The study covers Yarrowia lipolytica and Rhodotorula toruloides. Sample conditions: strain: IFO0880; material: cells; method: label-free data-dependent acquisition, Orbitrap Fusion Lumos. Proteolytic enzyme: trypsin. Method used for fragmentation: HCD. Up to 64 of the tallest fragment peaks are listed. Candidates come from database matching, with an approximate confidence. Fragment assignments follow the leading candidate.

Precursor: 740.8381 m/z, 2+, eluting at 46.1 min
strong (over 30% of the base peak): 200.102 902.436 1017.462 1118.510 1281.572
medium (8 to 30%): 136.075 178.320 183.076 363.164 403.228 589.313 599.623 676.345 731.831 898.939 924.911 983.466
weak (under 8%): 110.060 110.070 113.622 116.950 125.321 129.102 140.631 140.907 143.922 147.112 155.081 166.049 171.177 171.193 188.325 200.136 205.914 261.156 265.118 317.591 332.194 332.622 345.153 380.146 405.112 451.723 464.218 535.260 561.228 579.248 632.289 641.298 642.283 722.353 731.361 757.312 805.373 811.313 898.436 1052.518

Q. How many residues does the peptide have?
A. 13 residues long.

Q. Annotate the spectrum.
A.
y1-H2O: 129.102
Y immonium: 136.075
y1: 147.112
b2-NH3: 183.076
b2: 200.102
y2: 261.156
int(YT): 265.118
y3: 332.194
b3-H2O: 345.153
b3: 363.164
int(YTD): 380.146
y4: 403.228
y8++: 451.723
b4: 464.218
b5-H2O: 561.228
b5: 579.248
y5: 589.313
y11-H2O++: 632.289
y11++: 641.298
int(PESWAA): 642.283
y6: 676.345
prec-H2O++: 731.831
y7: 805.373
y8: 902.436
y9: 1017.462
y10: 1118.510
y11: 1281.572

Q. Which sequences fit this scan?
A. AQYTDPESWAANK [0.99]

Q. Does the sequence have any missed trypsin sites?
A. No site was missed.

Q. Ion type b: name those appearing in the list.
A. b2, b3, b4 and b5.